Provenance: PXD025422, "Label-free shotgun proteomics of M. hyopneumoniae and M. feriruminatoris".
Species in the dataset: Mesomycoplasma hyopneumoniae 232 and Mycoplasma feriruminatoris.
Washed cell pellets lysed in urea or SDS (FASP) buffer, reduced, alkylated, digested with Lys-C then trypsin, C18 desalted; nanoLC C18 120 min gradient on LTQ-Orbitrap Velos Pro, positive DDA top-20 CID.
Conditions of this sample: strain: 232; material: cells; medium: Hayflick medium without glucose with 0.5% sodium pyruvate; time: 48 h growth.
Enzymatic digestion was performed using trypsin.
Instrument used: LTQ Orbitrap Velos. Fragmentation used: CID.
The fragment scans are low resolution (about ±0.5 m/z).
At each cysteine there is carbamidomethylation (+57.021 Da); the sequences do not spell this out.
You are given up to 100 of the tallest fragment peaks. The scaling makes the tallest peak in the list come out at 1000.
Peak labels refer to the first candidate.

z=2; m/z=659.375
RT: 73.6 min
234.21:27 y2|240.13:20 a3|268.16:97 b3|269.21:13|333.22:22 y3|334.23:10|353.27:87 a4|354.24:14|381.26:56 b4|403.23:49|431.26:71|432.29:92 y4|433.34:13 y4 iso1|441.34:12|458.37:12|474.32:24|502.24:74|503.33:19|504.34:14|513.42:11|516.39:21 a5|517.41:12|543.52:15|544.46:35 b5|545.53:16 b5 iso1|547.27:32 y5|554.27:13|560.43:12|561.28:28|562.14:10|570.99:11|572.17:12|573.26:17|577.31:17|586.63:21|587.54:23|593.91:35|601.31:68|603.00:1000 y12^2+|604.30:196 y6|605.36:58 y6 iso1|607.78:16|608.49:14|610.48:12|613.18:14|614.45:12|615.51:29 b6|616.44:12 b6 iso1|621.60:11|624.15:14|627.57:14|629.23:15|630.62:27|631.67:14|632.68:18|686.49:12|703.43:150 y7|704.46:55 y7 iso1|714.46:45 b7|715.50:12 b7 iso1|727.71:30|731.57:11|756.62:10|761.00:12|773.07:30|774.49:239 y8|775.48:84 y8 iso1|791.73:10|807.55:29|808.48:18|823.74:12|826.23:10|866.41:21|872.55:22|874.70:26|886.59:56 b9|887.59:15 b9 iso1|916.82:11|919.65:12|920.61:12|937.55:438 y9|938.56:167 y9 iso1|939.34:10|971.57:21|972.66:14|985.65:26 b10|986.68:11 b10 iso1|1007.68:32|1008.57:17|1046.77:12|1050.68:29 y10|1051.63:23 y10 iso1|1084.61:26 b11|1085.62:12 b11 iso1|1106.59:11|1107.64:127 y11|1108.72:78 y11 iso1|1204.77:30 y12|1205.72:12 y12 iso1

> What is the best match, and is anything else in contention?
* IPGIYAVGDVVSK (secure)